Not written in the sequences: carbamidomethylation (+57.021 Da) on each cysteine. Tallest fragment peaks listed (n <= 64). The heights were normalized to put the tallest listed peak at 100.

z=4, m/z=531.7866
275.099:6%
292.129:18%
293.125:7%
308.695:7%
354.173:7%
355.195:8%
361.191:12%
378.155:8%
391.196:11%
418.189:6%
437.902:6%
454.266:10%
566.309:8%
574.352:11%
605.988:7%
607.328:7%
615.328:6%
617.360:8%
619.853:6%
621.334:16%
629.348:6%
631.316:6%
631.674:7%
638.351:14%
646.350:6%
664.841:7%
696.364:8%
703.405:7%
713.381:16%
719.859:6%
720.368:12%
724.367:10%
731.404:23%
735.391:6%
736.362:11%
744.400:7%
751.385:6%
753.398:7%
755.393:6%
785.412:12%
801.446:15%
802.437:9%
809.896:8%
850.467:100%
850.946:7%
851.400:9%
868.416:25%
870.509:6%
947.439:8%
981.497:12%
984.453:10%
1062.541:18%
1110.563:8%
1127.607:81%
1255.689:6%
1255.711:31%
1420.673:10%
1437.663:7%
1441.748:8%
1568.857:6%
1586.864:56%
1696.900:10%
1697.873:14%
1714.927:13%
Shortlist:
* FVYQVTMKPEVANKNDIK	very likely
Elemental formula: C96H154N24O28S; Calculated mass: 2123.1085 Da; Mass error: +4.1 ppm; Intensity explained: 42%; Backbone bonds with an ion: 8 of 17; Protein match: GLPGLI family protein (D1632_02695, A0A3M7LFR4); Location: 23-40; Organism: Chryseobacterium nematophagum; Neutral mass: 2123.117 Da
Peaks accounted for:
mz,ion
361.191,internal TMK
391.196,internal VYQ
454.266,internal KPEV
617.360,y5
713.381,y6-H2O
720.368,b6-H2O
731.404,y6
735.391,y13-H2O 2+
744.400,y13 2+
785.412,y7-NH3
802.437,y7
851.400,b7-H2O
1110.563,y10-NH3
1127.607,y10
1255.711,y11
1568.857,y14-H2O
1586.864,y14
1696.900,y15-H2O
1697.873,y15-NH3
1714.927,y15

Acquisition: Taxon: Chryseobacterium nematophagum. Sample details: material: culture supernatant (secreted proteins); time: overnight culture; extract: TCA precipitation. Proteolytic enzyme: trypsin. The instrument in this experiment was timsTOF HT.